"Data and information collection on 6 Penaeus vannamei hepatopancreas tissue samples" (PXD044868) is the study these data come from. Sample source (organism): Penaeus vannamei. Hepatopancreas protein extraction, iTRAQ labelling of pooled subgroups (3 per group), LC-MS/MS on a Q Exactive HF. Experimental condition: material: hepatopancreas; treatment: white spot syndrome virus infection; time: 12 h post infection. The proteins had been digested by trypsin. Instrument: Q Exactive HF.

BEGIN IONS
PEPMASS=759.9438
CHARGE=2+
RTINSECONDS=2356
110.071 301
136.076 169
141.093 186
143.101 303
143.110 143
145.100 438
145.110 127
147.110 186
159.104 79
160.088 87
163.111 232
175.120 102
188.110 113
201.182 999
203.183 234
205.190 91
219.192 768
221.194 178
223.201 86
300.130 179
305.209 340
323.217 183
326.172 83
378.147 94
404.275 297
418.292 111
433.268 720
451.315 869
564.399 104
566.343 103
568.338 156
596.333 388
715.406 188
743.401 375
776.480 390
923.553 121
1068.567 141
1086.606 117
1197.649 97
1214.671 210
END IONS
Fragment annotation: 136.076 -> imm Y, 326.172 -> int. PLD, 433.268 -> b(1), 451.315 -> y(1), 566.343 -> y(2), 568.338 -> a(2), 596.333 -> b(2), 715.406 -> a(3), 743.401 -> b(3), 776.480 -> y(4), 923.553 -> y(5), 1068.567 -> b(6), 1086.606 -> y(6)
Match: [iTRAQ8plex]-QYFPLDK[iTRAQ8plex] (0.98)
Modified residues: an iTRAQ 8-plex tag on the N-terminus and an iTRAQ 8-plex tag on K7 | Precursor mass error: +1.8 ppm | Explained intensity: 38% | Bonds covered: 5 of 6 | Taxon: Penaeus vannamei